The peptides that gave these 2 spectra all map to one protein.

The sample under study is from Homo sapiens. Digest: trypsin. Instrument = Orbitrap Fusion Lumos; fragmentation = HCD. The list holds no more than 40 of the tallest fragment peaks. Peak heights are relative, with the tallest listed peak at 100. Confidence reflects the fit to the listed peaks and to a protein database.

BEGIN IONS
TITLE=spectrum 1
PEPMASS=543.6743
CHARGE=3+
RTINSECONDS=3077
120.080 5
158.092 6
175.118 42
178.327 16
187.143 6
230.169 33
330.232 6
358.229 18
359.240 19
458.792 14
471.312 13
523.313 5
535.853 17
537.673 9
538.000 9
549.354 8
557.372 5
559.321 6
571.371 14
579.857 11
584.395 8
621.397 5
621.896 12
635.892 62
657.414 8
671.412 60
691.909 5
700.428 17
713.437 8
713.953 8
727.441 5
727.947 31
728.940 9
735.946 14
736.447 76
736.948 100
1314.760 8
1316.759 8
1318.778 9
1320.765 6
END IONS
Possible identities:
#1 (+229.16)-QLIEK(+229.16)AEALR (prob. 0.99)
Assigned peaks:
y(1)-NH3: 158.092
y(1): 175.118
cleaved tag: 230.169
a(1): 330.232
b(1): 358.229
y(3): 359.240
y(6)^2: 458.792
b(2): 471.312
y(7)^2: 523.313
b(5)^2: 535.853
prec-H2O^3: 537.673
prec-NH3^3: 538.000
y(5): 559.321
b(6)^2: 571.371
y(8)^2: 579.857
b(3): 584.395
b(7)^2: 635.892
b(8)^2: 671.412
b(4): 713.437
b(9)^2: 727.947

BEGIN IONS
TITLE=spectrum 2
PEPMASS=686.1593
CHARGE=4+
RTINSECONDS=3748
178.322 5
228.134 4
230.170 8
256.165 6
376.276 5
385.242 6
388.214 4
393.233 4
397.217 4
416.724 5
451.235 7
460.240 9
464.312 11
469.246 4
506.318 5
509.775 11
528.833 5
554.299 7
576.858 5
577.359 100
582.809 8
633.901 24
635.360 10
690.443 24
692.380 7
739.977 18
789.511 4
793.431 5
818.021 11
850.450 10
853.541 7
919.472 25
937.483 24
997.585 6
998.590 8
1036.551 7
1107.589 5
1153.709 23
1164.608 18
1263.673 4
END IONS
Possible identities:
#1 (+229.16)-YLEGTGSVAGVVLLPEGHK(+229.16)K(+229.16) (prob. 0.99)
Assigned peaks:
int. VAG: 228.134
cleaved tag: 230.170
int. GVV: 256.165
y(1): 376.276
y(6)^3: 385.242
b(1): 393.233
y(4)^2: 464.312
b(2): 506.318
y(5)^2: 528.833
y(6)^2: 577.359
y(7)^2: 633.901
b(3): 635.360
y(8)^2: 690.443
b(4): 692.380
y(9)^2: 739.977
y(10)^2: 789.511
b(5): 793.431
y(11)^2: 818.021
b(6): 850.450
y(12)^2: 853.541
b(7)-H2O: 919.472
b(7): 937.483
b(8): 1036.551
b(9): 1107.589
y(6): 1153.709
b(10): 1164.608
b(11): 1263.673

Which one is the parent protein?
Epiplakin (EPPK1, P58107).